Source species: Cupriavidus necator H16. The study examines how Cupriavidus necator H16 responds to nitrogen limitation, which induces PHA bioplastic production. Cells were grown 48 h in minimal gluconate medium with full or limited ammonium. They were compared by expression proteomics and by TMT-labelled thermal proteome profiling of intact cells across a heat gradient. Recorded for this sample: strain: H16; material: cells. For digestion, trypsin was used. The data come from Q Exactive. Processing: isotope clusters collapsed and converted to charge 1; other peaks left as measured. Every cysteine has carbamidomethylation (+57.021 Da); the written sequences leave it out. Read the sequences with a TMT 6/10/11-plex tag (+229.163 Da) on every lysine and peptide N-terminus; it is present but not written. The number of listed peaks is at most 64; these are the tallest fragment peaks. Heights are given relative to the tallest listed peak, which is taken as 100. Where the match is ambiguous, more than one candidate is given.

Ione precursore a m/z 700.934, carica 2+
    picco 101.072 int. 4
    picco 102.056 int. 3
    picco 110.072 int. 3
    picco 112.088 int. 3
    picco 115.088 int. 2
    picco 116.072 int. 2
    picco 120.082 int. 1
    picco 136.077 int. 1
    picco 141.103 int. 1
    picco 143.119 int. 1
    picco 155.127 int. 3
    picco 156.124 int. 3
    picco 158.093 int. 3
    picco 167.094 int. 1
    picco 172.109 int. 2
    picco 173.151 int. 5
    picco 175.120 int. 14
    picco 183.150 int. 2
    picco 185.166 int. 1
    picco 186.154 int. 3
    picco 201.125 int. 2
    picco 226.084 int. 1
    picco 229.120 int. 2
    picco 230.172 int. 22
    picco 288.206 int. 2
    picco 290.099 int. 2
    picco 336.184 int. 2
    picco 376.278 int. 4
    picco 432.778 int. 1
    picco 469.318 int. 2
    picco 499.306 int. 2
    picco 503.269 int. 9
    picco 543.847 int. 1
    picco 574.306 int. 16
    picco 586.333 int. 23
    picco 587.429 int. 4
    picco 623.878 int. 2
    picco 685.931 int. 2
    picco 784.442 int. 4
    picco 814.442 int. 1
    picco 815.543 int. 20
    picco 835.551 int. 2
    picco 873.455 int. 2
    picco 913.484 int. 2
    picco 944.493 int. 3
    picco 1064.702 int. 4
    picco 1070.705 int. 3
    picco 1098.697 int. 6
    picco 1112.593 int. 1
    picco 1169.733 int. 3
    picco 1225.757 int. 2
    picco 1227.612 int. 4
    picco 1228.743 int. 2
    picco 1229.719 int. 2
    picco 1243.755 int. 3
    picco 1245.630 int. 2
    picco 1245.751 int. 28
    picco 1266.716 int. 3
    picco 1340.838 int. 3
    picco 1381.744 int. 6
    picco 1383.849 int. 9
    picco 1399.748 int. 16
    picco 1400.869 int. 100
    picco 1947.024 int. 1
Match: KIDSPVAGR (99%)
PTMs: only the fixed ones | Calculated mass: 1399.8553 Da | Intensity explained: 52% | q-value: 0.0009 | Protein: Phosphate acetyltransferase (pta1, Q0K0Q8) | Protein's organism: Cupriavidus necator | Measured neutral mass: 1399.853 Da | Stretches of unproven order: I2-D3, P5-V6
Interpreted peaks: y1 = 175.120; y5 = 499.306; y6 = 586.333; y8 = 814.442; b1 = 587.429; b3 = 815.543; b6 = 1098.697; b7 = 1169.733; y1-NH3 = 158.093; a6 = 1070.705; p = 1400.869; immonium R-NH3 = 112.088; intact tag = 230.172